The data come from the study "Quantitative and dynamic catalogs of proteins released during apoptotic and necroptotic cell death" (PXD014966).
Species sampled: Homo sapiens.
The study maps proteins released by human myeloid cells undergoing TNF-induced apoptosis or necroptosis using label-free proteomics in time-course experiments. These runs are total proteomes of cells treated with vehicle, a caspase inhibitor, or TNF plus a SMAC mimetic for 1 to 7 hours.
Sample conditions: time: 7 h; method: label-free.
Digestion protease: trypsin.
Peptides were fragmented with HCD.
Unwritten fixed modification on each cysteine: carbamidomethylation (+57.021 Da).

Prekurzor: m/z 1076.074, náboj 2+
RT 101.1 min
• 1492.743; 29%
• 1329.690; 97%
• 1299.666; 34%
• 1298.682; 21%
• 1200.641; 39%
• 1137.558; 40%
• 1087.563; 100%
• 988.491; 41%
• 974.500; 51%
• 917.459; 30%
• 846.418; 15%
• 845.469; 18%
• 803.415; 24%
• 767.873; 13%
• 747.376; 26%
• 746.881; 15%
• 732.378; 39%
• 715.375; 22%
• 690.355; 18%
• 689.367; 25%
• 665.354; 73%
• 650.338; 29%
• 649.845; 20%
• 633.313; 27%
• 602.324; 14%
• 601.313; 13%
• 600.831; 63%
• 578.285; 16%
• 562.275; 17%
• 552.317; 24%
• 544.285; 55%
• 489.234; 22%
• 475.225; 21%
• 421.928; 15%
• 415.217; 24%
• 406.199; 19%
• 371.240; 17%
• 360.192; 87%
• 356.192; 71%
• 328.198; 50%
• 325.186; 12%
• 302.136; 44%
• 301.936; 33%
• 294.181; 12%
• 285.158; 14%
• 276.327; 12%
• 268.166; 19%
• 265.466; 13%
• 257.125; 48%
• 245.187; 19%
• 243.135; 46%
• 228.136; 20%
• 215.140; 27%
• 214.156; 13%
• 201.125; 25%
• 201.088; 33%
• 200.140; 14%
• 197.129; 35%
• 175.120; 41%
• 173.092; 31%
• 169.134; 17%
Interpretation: VGAGAPVYMAAVLEYLTAEIL (secure)
Explained intensity: 44%
Precursor neutral mass: 2150.133 Da
Termini: one end was not made by the enzyme
Peak annotations:
a3 200.140
b3 228.136
y2 245.187
int(GAGA) 257.125
int(APV) 268.166
b4 285.158
int(TAE) 302.136
int(GAPV) 325.186
a5 328.198
b5 356.192
int(PVY) 360.192
int(LEY) 406.199
int(LTAE) 415.217
b7 552.317
b8 715.375
b9 846.418
b10 917.459
b11 988.491
b12 1087.563
b13 1200.641
b14 1329.690
b15 1492.743